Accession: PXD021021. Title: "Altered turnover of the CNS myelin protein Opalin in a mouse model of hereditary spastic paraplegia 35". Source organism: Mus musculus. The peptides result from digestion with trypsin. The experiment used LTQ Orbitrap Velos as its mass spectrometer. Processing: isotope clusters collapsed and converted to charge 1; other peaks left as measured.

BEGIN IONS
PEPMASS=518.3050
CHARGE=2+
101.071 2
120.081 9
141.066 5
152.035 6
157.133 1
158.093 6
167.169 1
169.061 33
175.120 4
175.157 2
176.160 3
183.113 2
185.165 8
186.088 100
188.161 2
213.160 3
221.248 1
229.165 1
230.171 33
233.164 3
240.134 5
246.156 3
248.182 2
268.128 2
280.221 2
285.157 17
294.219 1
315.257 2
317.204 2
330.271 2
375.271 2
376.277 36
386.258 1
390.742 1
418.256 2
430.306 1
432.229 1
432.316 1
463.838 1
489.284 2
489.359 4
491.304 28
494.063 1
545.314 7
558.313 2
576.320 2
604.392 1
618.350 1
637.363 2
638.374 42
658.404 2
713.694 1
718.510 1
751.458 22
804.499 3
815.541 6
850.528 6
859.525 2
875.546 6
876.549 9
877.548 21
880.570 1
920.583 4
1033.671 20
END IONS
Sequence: GQVLFDK[TMT6plex]
Probability correct: 0.98
Alternatives: n/a
PTMs: a TMT 6/10/11-plex tag on K7 | Formula: C45[13C]4H79N10[15N]O13 | Precursor error: -0.9 ppm | Share of listed intensity explained: 70% | Bonds covered: 5 of 6 | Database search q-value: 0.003 | Measured neutral mass: 1034.595 Da | Order not shown by the fragments: G1-Q2
Fragment annotation: 101.071 [Imm-Q]; 120.081 [Imm-F]; 158.093 [a2+]; 169.061 [b2-NH3+]; 185.165 [int VL-CO]; 186.088 [b2+]; 213.160 [int VL]; 230.171 [cleaved tag]; 268.128 [b3-NH3+]; 285.157 [b3+]; 376.277 [y1+]; 491.304 [y2+]; 545.314 [b5+]; 638.374 [y3+]; 751.458 [y4+]; 850.528 [y5+]